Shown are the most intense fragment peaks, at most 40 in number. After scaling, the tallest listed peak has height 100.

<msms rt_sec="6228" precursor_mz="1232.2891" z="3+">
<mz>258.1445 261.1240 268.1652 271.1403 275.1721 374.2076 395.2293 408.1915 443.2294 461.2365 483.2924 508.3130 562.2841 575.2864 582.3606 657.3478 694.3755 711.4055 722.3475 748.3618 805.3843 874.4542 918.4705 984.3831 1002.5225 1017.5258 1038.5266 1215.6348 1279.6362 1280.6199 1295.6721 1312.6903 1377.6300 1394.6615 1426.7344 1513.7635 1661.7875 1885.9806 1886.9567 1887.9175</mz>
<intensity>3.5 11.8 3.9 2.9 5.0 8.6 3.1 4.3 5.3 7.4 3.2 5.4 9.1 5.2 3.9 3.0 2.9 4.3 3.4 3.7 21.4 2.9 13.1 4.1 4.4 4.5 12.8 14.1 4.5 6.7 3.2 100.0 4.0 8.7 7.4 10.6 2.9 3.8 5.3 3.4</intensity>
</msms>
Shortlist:
#1 VIVNGVEYQNYDPAVFPYLSNPPTVIGWTADQK	99%
PTMs: none
Molecular formula: C172H252N40O51
Calculated mass: 3693.8355 Da
Explained intensity: 88%
Bond coverage: 18 of 32
From protein: lytic cellulose monooxygenase (C4-dehydrogenating) (SMACR_05160, A0A8S8ZQW6)
Location: 25-57
Organism: Sordaria macrospora
Neutral mass: 3693.845 Da
Order not shown by the fragments: V1-G5, Y8-Q9, N10-Y11, P13-F16, P17-L19, P23-T24, A30-D31, Q32-K33
Labelled peaks:
m/z 275.1721: y(2)
m/z 461.2365: y(4)
m/z 562.2841: y(5)
m/z 748.3618: y(6)
m/z 805.3843: y(7)
m/z 918.4705: y(8)
m/z 1017.5258: y(9)
m/z 1215.6348: y(11)
m/z 1312.6903: y(12)
m/z 1426.7344: y(13)
m/z 1513.7635: y(14)
m/z 1886.9567: y(17)
m/z 483.2924: b(5)
m/z 582.3606: b(6)
m/z 711.4055: b(7)
m/z 1002.5225: b(9)
m/z 1279.6362: b(11)
m/z 1394.6615: b(12)
m/z 258.1445: y(2)-NH3
m/z 443.2294: y(4)-H2O
m/z 1295.6721: y(12)-NH3
m/z 694.3755: b(7)-NH3
m/z 1377.6300: b(12)-NH3
m/z 1887.9175: b(17)-H2O
m/z 261.1240: internal-PY
m/z 268.1652: internal-PAV
m/z 271.1403: internal-VNG
m/z 374.2076: internal-PYL
m/z 395.2293: internal-PPTV
m/z 408.1915: internal-FPY
m/z 508.3130: internal-PPTVI
m/z 575.2864: internal-PYLSN

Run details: Organism: Sordaria macrospora. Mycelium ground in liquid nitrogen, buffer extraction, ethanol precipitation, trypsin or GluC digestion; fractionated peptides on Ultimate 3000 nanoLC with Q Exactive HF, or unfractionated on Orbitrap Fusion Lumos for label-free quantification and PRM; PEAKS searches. Digest: trypsin.